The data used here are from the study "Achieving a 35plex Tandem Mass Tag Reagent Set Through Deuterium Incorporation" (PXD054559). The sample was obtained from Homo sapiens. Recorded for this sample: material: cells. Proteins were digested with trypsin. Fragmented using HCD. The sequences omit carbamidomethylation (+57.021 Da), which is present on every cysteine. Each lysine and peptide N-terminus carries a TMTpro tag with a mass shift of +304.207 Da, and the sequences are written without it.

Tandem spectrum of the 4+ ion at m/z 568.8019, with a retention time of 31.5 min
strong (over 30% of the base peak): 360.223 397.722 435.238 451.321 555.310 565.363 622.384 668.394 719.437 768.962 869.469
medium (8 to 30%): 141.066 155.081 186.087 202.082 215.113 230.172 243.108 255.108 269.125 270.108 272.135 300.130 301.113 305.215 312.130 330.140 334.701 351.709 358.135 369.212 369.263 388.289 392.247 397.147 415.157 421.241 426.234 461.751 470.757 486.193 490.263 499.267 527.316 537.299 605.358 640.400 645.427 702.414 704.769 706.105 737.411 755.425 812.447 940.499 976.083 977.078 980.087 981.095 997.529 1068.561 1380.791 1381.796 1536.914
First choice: SYLSGGAGAAGGGGADPGNK, 99%
Mods: only the fixed ones; Calculated monoisotopic mass: 2271.1741 Da; Mass error: +1.9 ppm; Matched intensity: 59%; Bond coverage: 13 of 19; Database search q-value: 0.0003; From protein: Transcriptional repressor protein YY1 (YY1, P25490); Neutral mass: 2271.178 Da; Residues whose order the peaks leave open: A10-D16
Fragment annotation: {"155.081": "int. PG", "186.087": "int. GGA", "202.082": "int. SGG", "243.108": "int. GGAG", "269.125": "int. PGN", "270.108": "int. DPG", "301.113": "int. GGAD", "305.215": "cleaved tag", "351.709": "y4-NH3++", "360.223": "y4++", "392.247": "b1+", "451.321": "y1+", "527.316": "a2+", "537.299": "b2-H2O+", "555.310": "b2+", "565.363": "y2+", "605.358": "y3-NH3+", "622.384": "y3+", "640.400": "a3+", "668.394": "b3+", "702.414": "y4-NH3+", "719.437": "y4+", "737.411": "b4-H2O+", "755.425": "b4+", "812.447": "b5+", "869.469": "b6+", "940.499": "b7+", "997.529": "b8+", "1068.561": "b9+"}